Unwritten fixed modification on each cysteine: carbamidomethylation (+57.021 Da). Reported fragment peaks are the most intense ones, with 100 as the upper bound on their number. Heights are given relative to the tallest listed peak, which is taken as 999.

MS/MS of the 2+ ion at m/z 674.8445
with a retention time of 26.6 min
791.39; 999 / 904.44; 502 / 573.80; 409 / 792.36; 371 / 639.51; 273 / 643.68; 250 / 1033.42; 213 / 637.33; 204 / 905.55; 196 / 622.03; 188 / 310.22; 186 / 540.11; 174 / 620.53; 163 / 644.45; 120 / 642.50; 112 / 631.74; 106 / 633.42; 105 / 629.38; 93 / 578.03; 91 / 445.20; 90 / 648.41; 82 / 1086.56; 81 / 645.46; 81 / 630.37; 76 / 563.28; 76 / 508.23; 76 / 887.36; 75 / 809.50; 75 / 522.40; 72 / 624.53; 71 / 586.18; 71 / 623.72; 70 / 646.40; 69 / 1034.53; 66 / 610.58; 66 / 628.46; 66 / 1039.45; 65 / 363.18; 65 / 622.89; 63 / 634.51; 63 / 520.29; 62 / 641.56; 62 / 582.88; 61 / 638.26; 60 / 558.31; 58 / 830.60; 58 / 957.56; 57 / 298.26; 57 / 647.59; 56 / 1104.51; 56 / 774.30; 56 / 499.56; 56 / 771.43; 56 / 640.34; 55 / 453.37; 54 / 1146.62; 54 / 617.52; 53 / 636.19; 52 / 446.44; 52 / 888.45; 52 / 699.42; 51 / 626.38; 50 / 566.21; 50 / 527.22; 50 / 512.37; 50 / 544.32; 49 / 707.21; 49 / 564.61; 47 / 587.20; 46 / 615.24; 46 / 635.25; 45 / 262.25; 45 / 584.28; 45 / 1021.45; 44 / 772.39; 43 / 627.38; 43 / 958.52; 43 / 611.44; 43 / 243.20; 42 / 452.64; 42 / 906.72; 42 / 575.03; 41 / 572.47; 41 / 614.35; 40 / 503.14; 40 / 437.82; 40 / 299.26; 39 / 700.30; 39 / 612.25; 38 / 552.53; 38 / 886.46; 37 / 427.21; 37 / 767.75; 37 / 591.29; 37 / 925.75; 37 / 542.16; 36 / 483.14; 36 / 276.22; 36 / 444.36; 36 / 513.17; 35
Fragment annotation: y2 +ER(+6.02) = 310.22, y4 +TE = 540.11, y6 +HN = 791.39, y7 +I = 904.44, y8 +E = 1033.42, y9 +L = 1146.62, y9^2 = 573.80, b4 = 445.20, b5 +I = 558.31, b9 = 1039.45, y5-NH3 = 637.33, y6-NH3 = 774.30, y7-H2O = 886.46, y7-NH3 = 887.36, b4-H2O = 427.21, b9-H2O = 1021.45, y5-NH3+i = 638.26, y6+i = 792.36, y7-NH3+i = 888.45, y7+i = 905.55, y8+i = 1034.53
Candidates:
1. TTLEIHNTEER(+6.02) (confidence 99%)
Calculated mass: 1347.6726 Da
Intensity explained: 43%
Backbone bonds with an ion: 6 of 10
Taxon: Homo sapiens

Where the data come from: Organism: Homo sapiens. SILAC-labelled (light/medium/heavy) RPE-1 cells lysed in NP40 buffer; GFP nanotrap immunoisolation; pooled beads eluted in LDS buffer; SDS-PAGE separation; LC-MS/MS on LTQ Orbitrap Velos. Sample conditions: strain: RPE-1; material: cell lysate; extract: GFP nanotrap immunoprecipitation; silac channels: GFP (light), GFP-SNX3 (medium), GFP-SNX12 (heavy). Proteolytic enzyme: trypsin. How were the spectra acquired? On LTQ Orbitrap Velos, using CID. MS2 resolution: low (0.5 m/z tolerance).